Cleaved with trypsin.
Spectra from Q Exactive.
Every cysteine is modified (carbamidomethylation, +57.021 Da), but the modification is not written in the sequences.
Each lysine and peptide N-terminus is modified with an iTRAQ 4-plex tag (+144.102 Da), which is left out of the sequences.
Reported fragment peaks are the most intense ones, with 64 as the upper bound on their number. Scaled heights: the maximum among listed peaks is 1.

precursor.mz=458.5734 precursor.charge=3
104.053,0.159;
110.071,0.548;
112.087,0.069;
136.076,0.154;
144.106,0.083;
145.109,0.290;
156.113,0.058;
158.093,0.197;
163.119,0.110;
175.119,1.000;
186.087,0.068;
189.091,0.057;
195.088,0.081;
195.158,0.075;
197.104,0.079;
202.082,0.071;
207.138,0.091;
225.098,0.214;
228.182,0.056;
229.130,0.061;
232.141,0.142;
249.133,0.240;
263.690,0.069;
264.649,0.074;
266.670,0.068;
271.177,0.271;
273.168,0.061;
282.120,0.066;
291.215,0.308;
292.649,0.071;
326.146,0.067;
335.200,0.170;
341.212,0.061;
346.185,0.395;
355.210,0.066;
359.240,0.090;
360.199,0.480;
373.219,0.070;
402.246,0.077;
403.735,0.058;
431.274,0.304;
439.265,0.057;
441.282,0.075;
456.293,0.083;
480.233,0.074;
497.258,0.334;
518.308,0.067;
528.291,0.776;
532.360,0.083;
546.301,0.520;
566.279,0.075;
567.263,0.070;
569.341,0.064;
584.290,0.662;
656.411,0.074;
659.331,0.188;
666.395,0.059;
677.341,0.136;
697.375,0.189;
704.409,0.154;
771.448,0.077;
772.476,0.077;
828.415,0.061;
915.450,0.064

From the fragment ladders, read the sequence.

The precursor at m/z 458.5734, charge 3+, has a neutral mass of 1372.698 Da.

y ions read from the C-terminal end; the starting point is water plus a proton (19.018):
y1 175.119: +156.101 = R
y3 360.199: +185.080 = a gap that could be A + N, or G + Q
y4 497.258: +137.059 = H
y5 584.290: +87.032 = S
y6 697.375: +113.085 = L/I
y7 828.415: +131.040 = M
y8 915.450: +87.035 = S
From the last y ion to the intact peptide (MH+): 458.26 = a gap that could be Q + W, after taking off the terminal +144.10

Reading from the N-terminal end, the b series starts at a proton (1.007):
b1 232.141: +231.134 = S with the terminal +144.10
b2 346.185: +114.044 = N
b4 546.301: +200.116 = a gap that could be L/I + S, or T + V
b5 677.341: +131.040 = M

Joining the ladders at b 346.185 and y 915.450: 113.08 = L/I

These steps get as far as SNLSMLSH[185.080 Da]R, leaving the gaps open. Read L as L or I.

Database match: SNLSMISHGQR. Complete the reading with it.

185.080: GQ, 185.080 by calculation
The whole peptide comes to 1372.700 Da, against 1372.698 measured.

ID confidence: 0.99
Ion assignments:
175.119 y1
360.199 y3
497.258 y4
249.133 y4++
584.290 y5
292.649 y5++
697.375 y6
828.415 y7
915.450 y8
232.141 b1
346.185 b2
546.301 b4
677.341 b5
158.093 y1-NH3
480.233 y4-NH3
566.279 y5-H2O
567.263 y5-NH3
528.291 b4-H2O
659.331 b5-H2O
431.274 a3
518.308 a4
186.087 int GQ
195.088 int HG
197.104 int SH-CO
225.098 int SH
282.120 int SHG
104.053 M immonium
110.071 H immonium
112.087 R-NH3 immonium
145.109 intact tag